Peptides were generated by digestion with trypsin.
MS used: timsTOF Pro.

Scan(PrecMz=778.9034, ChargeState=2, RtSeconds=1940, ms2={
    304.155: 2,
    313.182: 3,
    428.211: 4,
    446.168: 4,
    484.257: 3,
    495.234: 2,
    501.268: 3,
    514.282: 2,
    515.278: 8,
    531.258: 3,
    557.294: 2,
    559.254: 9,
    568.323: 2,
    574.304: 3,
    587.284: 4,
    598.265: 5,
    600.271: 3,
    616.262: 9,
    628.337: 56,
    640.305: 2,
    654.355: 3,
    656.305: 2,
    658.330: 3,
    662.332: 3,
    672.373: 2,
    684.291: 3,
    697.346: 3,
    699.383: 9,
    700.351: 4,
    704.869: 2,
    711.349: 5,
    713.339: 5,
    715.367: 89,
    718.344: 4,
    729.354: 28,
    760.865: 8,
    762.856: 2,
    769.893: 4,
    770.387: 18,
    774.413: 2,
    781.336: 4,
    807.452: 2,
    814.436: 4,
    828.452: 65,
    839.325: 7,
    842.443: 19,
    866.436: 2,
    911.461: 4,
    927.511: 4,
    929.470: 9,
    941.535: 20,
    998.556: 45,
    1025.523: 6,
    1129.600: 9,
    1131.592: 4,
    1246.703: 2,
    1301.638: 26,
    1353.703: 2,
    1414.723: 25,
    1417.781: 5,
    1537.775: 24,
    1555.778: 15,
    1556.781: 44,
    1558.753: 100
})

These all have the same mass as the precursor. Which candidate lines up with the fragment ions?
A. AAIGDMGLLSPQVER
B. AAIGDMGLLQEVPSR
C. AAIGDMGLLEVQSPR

Choice A, AAIGDMGLLSPQVER.

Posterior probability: 0.99
Fragment ions:
304.155  y2
313.182  b4
428.211  b5
531.258  a6
559.254  b6
598.265  b7-H2O
628.337  y5
711.349  b8-H2O
715.367  y6
729.354  b8
769.893  precursor-H2O^2
770.387  precursor-NH3^2
828.452  y7
842.443  b9
911.461  b10-H2O
929.470  b10
941.535  y8
998.556  y9
1129.600  y10
1301.638  y12
1414.723  y13